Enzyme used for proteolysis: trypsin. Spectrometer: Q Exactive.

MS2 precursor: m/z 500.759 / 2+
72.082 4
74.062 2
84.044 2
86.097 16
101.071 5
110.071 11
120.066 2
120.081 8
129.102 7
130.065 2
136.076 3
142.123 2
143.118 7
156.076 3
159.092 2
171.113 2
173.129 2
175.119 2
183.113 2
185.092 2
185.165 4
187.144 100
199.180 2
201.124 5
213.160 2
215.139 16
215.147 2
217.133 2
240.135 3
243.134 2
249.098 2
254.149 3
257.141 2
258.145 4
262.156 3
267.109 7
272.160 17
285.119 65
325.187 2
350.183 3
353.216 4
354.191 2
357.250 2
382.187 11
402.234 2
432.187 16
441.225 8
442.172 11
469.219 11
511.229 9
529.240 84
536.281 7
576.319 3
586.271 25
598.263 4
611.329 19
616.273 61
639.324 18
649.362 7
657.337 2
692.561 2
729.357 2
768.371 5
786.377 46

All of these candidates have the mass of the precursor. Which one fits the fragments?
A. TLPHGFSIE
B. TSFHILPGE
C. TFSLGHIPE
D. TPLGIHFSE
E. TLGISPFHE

TLGISPFHE, option E.

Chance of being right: 0.99
Assigned peaks:
| m/z | ion |
|---|---|
| 84.04 | imm(E-18) |
| 86.10 | imm(L/I) |
| 110.07 | imm(H) |
| 120.08 | imm(F) |
| 143.12 | internal-LG-28 |
| 171.11 | internal-LG |
| 173.13 | internal-IS-28 |
| 183.11 | internal-IS-18 |
| 185.09 | internal-SP |
| 187.14 | a_2 |
| 201.12 | internal-IS |
| 215.14 | b_2 |
| 240.14 | internal-GIS-18 |
| 254.15 | b_3-18 |
| 258.15 | internal-GIS |
| 267.11 | y_2-18 |
| 272.16 | b_3 |
| 285.12 | y_2 |
| 382.19 | internal-PFH |
| 432.19 | y_3 |
| 441.23 | y_8-18(2+) |
| 469.22 | internal-SPFH |
| 511.23 | y_4-18 |
| 529.24 | y_4 |
| 598.26 | y_5-18 |
| 616.27 | y_5 |
| 729.36 | y_6 |
| 768.37 | y_7-18 |
| 786.38 | y_7 |